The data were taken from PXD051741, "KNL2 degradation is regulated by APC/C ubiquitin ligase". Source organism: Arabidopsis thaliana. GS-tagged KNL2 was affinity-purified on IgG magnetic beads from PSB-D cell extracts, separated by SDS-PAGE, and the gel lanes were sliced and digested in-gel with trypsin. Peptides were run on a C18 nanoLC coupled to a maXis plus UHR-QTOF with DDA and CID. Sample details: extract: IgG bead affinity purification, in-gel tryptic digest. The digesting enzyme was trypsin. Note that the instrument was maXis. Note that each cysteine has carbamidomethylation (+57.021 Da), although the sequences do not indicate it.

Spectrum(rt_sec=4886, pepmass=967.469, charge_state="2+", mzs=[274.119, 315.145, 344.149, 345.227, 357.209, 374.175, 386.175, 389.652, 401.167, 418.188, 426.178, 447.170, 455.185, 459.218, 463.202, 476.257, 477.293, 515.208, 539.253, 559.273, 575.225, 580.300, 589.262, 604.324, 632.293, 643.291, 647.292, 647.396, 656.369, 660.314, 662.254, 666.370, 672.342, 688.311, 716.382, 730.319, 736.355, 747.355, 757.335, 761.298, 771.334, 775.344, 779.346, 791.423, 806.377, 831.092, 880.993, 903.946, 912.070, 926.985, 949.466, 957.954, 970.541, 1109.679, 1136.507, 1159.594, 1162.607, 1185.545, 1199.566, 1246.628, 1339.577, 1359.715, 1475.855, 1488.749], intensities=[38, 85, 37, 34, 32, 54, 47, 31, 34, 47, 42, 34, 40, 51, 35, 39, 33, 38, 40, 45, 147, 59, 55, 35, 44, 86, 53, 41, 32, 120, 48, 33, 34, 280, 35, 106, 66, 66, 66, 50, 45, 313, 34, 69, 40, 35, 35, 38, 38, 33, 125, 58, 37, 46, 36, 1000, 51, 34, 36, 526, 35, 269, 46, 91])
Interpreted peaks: y3 +LGR 345.23; y4 +M 476.26; y5 +Q 604.32; y8 +DVM 949.47; y10 +PL 1159.59; y10^2 580.30; y11 +S 1246.63; y12 +L 1359.72; y13 +E 1488.75; b3 +GAW 315.15; b5 +ME 575.23; b6 +L 688.31; b7 +S 775.34; b11 1199.57; y13-NH3^2 736.36; b7-H2O 757.34; a6 660.31; int(MEL) 374.18; int(WME) 447.17
Match: GAWMELSPLDVMQMLGR - 0.99
Modifications: none | Formula: C84H136N22O24S3 | Monoisotopic mass: 1932.9260 Da | Explained intensity: 63% | Bonds covered: 10 of 16 | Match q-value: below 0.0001 | Precursor neutral mass: 1932.923 Da | Residues the ladder does not order: G1-W3, P8-L9, D10-V11, L15-R17